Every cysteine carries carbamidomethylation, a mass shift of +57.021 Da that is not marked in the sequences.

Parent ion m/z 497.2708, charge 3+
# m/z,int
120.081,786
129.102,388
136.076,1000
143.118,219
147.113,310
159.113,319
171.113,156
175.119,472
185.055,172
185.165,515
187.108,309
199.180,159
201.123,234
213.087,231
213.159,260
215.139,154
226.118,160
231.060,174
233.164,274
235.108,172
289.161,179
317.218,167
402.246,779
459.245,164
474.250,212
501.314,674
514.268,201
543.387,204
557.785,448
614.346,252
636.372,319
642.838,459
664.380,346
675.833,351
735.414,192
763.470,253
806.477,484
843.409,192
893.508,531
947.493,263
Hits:
- LVATSAPDAYVINR - 0.99
Mods: none
Monoisotopic mass: 1488.7936 Da
Share of listed intensity explained: 37%
Cleavages seen: 8 of 13
Order not fixed by the main ion series: L1-V2, A3-A6, P7-D8
Peak assignments:
y1 +R 175.119
y2 +N 289.161
y3 +I 402.246
y4 +V 501.314
y5 +Y 664.380
y6 +A 735.414
y8 +PD 947.493
y8^2 474.250
b2 +LV 213.159
a2 185.165
imm Y 136.076
Looks chimeric with: VSGLTAFVAK/2 at m/z 496.79, with y1 147.113, b2 187.108, y3 317.218, y6 636.372, y8 806.477, y9 893.508

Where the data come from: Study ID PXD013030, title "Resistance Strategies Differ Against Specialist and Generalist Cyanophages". The sample: organism: Synechococcus; treatment: cyanophage infection. Protein digestion was performed with trypsin. The spectra come from Q Exactive, and fragmentation was by HCD.